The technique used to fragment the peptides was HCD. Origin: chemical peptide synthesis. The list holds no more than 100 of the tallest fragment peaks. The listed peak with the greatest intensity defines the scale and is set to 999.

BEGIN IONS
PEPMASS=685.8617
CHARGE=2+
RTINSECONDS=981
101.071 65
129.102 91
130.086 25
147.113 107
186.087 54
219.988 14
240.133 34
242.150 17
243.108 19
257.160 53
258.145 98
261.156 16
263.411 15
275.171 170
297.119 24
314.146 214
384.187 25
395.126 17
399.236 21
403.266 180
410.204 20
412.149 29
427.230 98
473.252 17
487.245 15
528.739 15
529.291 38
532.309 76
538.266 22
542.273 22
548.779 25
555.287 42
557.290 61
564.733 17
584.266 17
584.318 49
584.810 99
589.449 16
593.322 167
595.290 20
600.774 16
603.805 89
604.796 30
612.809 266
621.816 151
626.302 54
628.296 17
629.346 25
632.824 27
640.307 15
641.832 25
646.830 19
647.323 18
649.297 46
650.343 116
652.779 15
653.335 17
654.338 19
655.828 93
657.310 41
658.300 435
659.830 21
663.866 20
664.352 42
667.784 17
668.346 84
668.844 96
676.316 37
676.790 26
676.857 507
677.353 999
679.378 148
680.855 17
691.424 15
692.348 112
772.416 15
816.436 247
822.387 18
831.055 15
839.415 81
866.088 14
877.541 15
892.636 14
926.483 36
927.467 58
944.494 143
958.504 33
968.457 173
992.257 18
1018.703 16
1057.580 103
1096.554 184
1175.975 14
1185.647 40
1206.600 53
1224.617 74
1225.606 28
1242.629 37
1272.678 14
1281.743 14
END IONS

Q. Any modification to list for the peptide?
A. No, there is none to report.

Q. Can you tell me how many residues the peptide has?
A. Residue count: 11.

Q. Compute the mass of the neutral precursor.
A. The m/z less the proton mass (1.00728), all multiplied by 2, is 1369.709 Da.

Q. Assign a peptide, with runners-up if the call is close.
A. ANQLQHFEKQK
Estimated confidence: firm
Runners-up: none

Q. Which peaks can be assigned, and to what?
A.
Imm-Q	101.071
y1-H2O	129.102
y1-NH3	130.086
y1	147.113
b2	186.087
internal-QL	242.150
internal-NQ	243.108
y2-H2O	257.160
y2-NH3	258.145
y2	275.171
b3-NH3	297.119
b3	314.146
a4	399.236
y3	403.266
b4-NH3	410.204
b4	427.230
y8++	529.291
y4	532.309
b5-NH3	538.266
internal-HFEK	542.273
b9++	548.779
b5	555.287
y9-H2O++	584.318
y9-NH3++	584.810
y9++	593.322
b10-H2O++	603.805
b10++	612.809
y10-NH3++	641.832
y10++	650.343
a6	664.352
parent-H2O++	676.857
parent-NH3++	677.353
y5	679.378
b6	692.348
y6	816.436
b7-NH3	822.387
b7	839.415
y7-H2O	926.483
y7-NH3	927.467
y7	944.494
b8	968.457
y8	1057.580
b9	1096.554
y9	1185.647
b10-H2O	1206.600
b10	1224.617

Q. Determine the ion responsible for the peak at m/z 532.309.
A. The ion at m/z 532.309 is y4, corresponding to the last 4 residues (EKQK), charge 1+.